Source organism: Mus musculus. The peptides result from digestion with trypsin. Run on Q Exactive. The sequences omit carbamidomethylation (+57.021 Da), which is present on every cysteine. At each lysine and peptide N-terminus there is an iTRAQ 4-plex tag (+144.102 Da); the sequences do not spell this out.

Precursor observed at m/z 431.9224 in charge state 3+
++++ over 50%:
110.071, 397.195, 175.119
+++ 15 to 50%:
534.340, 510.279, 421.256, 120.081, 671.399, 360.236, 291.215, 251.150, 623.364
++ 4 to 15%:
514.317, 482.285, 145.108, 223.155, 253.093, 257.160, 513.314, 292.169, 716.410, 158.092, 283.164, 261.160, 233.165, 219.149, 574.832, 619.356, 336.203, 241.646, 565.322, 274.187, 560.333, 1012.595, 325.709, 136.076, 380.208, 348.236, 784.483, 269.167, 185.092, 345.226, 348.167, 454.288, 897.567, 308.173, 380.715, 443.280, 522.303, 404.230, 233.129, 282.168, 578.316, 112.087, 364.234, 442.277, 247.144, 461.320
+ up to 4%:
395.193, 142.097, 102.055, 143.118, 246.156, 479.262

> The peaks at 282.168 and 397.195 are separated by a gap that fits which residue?
Peak-to-peak difference 115.027; matches aspartate (D), residue mass 115.027.

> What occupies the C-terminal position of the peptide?
Arginine, i.e. R.

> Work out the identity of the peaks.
{"175.119": "y1", "274.187": "y2", "421.256": "y3", "534.340": "y4", "671.399": "y5", "336.203": "y5^2+", "784.483": "y6", "897.567": "y7", "1012.595": "y8", "282.168": "b1", "397.195": "b2", "510.279": "b3", "623.364": "b4", "380.715": "b5^2+", "158.092": "y1-NH3", "257.160": "y2-NH3", "404.230": "y3-NH3", "482.285": "a3", "219.149": "int(FV-CO)", "223.155": "int(IH-CO)", "233.165": "int(LF-CO)", "247.144": "int(FV)", "251.150": "int(IH)", "261.160": "int(LF)", "364.234": "int(IIH)", "479.262": "int(DIIH)", "110.071": "immonium H", "112.087": "immonium R-NH3", "120.081": "immonium F", "145.108": "intact tag"}

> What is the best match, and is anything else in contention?
HDIIHLFVR
Certainty: very high, 99%
Also possible: none found

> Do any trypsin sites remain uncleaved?
It has none.